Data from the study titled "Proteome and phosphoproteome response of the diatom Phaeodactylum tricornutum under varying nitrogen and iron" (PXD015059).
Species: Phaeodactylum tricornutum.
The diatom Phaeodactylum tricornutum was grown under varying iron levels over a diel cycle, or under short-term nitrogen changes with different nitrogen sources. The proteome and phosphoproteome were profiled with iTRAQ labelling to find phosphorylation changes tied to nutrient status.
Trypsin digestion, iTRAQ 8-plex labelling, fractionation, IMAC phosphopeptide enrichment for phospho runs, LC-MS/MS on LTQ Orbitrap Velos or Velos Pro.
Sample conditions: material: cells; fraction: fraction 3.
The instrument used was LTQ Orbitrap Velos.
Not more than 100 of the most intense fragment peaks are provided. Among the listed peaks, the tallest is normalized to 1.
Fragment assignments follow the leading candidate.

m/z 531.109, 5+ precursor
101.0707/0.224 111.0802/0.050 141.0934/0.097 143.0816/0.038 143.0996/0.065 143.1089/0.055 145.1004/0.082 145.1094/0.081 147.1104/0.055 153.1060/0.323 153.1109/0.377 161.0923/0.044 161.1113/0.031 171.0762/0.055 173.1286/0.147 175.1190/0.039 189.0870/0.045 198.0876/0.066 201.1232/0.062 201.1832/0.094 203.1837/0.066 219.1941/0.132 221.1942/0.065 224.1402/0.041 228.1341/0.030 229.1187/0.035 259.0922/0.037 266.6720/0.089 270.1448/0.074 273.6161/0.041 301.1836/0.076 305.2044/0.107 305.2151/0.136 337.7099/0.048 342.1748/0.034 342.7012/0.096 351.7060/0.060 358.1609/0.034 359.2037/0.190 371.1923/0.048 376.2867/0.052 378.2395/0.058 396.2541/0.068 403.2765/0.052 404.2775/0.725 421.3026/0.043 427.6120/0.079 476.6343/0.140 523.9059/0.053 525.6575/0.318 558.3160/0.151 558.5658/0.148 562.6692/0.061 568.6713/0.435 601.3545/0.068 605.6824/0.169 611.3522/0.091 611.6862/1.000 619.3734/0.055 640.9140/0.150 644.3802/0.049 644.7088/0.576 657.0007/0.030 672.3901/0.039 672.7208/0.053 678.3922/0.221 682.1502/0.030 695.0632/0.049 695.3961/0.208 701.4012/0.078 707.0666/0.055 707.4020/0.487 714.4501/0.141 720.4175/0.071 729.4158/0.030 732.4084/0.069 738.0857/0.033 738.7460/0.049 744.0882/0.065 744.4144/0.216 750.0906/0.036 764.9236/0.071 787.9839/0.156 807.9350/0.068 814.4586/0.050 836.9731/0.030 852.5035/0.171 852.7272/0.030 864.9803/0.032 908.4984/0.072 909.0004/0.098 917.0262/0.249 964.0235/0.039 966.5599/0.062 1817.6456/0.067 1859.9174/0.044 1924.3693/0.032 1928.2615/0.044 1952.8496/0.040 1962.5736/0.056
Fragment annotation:
- Imm-Q, 101.0707
- internal-ST-CO, 161.0923
- internal-ST-H2O, 171.0762
- internal-TV-CO, 173.1286
- y1, 175.1190
- internal-ST, 189.0870
- internal-TV, 201.1232
- internal-VE, 229.1187
- internal-EE, 259.0922
- cleaved tag, 305.2151
- y3-NH3, 342.1748
- internal-VEE, 358.1609
- y3, 359.2037
- a1, 376.2867
- y4++, 396.2541
- b1, 404.2775
- y6+++, 427.6120
- y7+++, 476.6343
- y8+++, 525.6575
- y9+++, 568.6713
- b3-H2O, 601.3545
- y10+++, 611.6862
- b3, 619.3734
- y6++, 640.9140
- y11+++, 644.7088
- y12+++, 678.3922
- y13+++, 707.4020
- y7++, 714.4501
- b4, 720.4175
- y14+++, 750.0906
- y8++, 787.9839
- y9++, 852.5035
- y10++, 917.0262
- y11++, 966.5599
First choice: (itraq8)-VQSTVEEFFGK(itraq8)K(itraq8)PSR
P(correct): 99%
Calculated mass: 2650.5211 Da; Intensity explained: 56%; Bond coverage: 12 of 14; Residues the ladder does not order: G10-K11, P13-S14